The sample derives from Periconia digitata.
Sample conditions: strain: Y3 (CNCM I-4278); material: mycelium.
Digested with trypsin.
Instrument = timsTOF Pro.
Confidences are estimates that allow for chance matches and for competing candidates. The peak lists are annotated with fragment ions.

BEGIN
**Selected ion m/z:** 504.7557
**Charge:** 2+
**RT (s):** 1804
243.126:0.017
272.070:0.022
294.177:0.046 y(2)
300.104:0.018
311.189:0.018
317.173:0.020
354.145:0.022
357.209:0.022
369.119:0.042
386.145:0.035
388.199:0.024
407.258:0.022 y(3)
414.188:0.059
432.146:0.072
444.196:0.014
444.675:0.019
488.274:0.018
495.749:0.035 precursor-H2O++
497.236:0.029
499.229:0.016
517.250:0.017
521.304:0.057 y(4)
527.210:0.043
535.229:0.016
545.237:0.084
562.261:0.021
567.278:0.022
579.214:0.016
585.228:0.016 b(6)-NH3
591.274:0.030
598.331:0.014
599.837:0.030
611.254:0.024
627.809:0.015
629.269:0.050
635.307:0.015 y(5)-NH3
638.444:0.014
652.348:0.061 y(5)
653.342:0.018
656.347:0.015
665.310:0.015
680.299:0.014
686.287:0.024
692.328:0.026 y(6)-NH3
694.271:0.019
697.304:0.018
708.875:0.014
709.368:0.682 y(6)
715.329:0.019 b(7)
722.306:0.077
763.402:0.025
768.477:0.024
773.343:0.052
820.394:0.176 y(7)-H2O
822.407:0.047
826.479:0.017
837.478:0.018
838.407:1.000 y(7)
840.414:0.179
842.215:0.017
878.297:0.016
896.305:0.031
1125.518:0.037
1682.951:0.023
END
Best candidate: GIEGMNIFK - 99%
Modifications: none; Precursor mass error: -14.0 ppm; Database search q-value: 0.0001; Protein's organism: Periconia digitata